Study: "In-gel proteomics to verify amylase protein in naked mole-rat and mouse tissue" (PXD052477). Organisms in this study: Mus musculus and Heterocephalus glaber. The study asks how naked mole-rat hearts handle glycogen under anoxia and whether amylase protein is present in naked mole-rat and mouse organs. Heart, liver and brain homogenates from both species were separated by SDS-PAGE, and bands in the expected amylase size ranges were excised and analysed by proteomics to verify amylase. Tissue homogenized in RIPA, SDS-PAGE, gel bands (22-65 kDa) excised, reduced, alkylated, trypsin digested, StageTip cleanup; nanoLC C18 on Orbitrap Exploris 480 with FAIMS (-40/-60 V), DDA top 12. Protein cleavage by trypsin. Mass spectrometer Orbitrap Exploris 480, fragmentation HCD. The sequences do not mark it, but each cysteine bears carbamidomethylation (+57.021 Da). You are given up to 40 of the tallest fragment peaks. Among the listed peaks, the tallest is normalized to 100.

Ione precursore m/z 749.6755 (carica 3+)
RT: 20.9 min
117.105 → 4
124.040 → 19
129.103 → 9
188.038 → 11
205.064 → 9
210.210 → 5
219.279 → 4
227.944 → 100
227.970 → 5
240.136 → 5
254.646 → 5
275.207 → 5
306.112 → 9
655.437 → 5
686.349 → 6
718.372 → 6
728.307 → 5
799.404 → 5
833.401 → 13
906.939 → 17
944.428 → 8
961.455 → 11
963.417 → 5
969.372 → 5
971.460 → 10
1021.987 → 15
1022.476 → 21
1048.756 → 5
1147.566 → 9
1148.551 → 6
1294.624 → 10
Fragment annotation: 275.207 y2 +KK, 718.372 y6, 833.401 y7 +D, 961.455 y8 +Q, 1147.566 y10 +SV, 1294.624 y11 +F, 906.939 y16^2, 971.460 y17^2 +E, 1021.987 y18^2 +T, 205.064 b2 +GM(ox), 306.112 b3 +T, 129.103 y1-H2O, 944.428 y8-NH3
Top candidate: GM(ox)TESESSKFSVQDAENEKK
Reliability: very likely, 90%
Formula: C91H147N25O39S; Mass error: +1.7 ppm; Intensity explained: 37%; Backbone bonds with an ion: 9 of 19; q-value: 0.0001; Source protein: Zinc transporter ZIP10 (Slc39a10, Q6P5F6); Location: 42-61; Neutral mass: 2246.005 Da